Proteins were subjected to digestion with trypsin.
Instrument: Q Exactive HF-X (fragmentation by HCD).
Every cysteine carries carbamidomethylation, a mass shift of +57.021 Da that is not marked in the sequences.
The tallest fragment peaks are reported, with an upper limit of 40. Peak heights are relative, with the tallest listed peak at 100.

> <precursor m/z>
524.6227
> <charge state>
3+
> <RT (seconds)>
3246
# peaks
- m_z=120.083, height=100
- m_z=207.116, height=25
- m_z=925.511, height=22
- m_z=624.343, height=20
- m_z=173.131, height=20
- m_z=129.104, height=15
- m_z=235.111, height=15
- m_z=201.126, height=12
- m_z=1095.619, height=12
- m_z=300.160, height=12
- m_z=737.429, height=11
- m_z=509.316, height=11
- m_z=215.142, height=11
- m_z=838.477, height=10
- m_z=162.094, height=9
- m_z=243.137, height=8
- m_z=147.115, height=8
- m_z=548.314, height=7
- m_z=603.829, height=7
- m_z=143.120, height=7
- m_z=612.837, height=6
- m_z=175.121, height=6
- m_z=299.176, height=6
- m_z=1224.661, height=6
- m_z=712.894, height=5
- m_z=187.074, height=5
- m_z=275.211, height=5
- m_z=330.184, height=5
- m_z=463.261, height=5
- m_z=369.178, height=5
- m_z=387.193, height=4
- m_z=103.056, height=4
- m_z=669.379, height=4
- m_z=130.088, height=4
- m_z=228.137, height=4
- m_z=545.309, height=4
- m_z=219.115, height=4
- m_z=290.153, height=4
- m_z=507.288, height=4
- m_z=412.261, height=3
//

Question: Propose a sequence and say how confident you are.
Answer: FSLEGLSTIDSFKK
Confidence: near certain
Close rivals: none

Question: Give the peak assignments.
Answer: {"120.083": "imm. F", "129.104": "y1-H2O", "130.088": "y1-NH3", "147.115": "y1", "173.131": "int SL-CO", "187.074": "int EG", "201.126": "int SL", "207.116": "a2", "215.142": "int TI", "235.111": "b2", "243.137": "int LE", "275.211": "y2", "300.160": "int LEG", "330.184": "b3-H2O", "387.193": "int SLEG", "463.261": "y8(2+)", "509.316": "y4", "548.314": "y10(2+)", "603.829": "y11-H2O(2+)", "612.837": "y11(2+)", "624.343": "y5", "669.379": "y12(2+)", "712.894": "y13(2+)", "737.429": "y6", "838.477": "y7", "925.511": "y8", "1095.619": "y10", "1224.661": "y11"}